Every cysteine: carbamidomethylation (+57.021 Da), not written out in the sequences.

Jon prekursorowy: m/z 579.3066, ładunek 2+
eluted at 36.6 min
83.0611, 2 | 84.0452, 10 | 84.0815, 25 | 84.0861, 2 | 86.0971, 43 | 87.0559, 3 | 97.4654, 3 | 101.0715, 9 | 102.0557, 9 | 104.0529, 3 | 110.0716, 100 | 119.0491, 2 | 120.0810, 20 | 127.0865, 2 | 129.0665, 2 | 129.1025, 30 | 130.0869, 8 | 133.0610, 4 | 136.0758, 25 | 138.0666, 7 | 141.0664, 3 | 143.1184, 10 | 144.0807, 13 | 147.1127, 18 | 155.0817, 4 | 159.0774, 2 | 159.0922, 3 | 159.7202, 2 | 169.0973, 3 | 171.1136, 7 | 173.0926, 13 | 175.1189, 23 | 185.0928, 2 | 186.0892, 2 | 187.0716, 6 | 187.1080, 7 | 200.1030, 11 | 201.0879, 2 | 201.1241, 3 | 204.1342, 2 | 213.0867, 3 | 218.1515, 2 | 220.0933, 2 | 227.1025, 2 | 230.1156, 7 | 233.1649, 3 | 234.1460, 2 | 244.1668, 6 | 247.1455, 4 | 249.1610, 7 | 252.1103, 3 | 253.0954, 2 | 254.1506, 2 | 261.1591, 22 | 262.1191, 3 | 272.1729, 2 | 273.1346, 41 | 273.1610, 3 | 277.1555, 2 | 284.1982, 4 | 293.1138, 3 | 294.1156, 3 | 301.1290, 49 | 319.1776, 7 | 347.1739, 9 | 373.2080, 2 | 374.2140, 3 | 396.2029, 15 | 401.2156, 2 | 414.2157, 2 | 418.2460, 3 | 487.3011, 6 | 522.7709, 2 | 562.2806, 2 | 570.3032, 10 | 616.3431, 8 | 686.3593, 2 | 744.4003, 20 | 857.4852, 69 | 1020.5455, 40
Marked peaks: immonium E-H2O at 84.05, immonium L/I at 86.10, immonium Q at 101.07, immonium E at 102.06, immonium H at 110.07, immonium Y at 136.08, y1 at 175.12, AQ internal at 200.10, YL-CO internal at 249.16, a2 at 273.13, YL internal at 277.16, b2 at 301.13, y3 at 374.21, b3-H2O at 396.20, b3 at 414.22, y4 at 487.30, precursor-H2O(2+) at 570.30, y5 at 616.34, y6 at 744.40, y7 at 857.49, y8 at 1020.55
Rank 1: HYLQELAQR [0.99]
Modified residues: none | Elemental formula: C51H80N16O15 | Precursor error: -0.2 ppm | Intensity explained: 61% | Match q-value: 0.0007 | Source protein: DNA primase (dnaG, A0A3G8M0K9) | Protein positions: 408-416 | Residues whose order the peaks leave open: A7-Q8

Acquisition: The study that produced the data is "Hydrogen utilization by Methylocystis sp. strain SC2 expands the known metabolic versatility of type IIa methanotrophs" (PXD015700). Origin (species): Methylocystis hydrogenophila. The sample: strain: SC2; material: cells. Peptides were generated by digestion with trypsin. Instrument = Q Exactive.